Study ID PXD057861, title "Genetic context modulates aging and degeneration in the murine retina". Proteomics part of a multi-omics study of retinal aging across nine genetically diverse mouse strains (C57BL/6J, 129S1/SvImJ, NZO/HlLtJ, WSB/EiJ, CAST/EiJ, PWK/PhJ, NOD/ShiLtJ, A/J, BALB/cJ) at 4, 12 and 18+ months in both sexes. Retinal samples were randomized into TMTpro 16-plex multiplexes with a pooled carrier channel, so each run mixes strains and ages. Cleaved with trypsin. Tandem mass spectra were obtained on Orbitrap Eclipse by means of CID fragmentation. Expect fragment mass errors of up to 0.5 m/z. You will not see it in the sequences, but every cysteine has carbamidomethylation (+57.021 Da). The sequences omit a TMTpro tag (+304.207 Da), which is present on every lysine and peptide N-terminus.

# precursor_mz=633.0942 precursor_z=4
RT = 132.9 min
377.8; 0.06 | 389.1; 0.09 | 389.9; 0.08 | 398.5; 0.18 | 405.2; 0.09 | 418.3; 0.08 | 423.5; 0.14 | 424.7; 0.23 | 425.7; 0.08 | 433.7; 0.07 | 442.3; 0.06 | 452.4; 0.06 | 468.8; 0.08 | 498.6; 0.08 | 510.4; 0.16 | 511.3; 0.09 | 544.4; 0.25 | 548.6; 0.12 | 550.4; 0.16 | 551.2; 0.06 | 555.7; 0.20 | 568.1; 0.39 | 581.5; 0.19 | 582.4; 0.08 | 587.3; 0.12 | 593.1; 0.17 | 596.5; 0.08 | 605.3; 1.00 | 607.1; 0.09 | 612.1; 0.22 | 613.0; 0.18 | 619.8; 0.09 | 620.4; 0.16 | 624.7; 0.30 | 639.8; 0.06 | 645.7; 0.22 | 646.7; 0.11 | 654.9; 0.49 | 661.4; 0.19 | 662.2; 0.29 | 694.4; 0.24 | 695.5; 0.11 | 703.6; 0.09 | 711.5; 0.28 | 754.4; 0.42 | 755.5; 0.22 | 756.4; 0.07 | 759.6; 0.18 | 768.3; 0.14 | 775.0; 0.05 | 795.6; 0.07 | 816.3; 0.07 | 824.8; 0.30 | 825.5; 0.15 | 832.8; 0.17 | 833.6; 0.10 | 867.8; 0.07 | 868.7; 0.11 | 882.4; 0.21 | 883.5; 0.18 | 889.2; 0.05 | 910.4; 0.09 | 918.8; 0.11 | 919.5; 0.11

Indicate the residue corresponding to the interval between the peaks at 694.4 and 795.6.
The residue matching the gap of 101.2 is threonine (T), residue mass 101.0.

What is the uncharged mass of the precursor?
In daltons, 2528.348, from (m/z − 1.00728) × 4.

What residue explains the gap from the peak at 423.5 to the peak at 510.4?
The peaks are 86.9 apart, matching serine (S) with residue mass 87.0.

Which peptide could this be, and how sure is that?
IYLTADNLVLNLQDESFTR
Confidence: almost certain, 99%

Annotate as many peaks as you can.
- 377.8: y6 2+
- 418.3: b1
- 423.5: y3
- 510.4: y4
- 581.5: b2
- 582.4: b2 iso1
- 612.1: y10 2+
- 661.4: y11 2+
- 694.4: b3
- 695.5: b3 iso1
- 754.4: y6
- 755.5: y6 iso1
- 768.3: b11 2+
- 775.0: y13 2+
- 795.6: b4
- 824.8: b12 2+
- 832.8: y14 2+
- 882.4: y7
- 918.8: y16 2+

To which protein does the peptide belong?
Prohibitin-2 (Phb2, O35129), residues 271 to 289.

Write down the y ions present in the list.
y3, y4, y6, y7, y10, y11, y13, y14 and y16.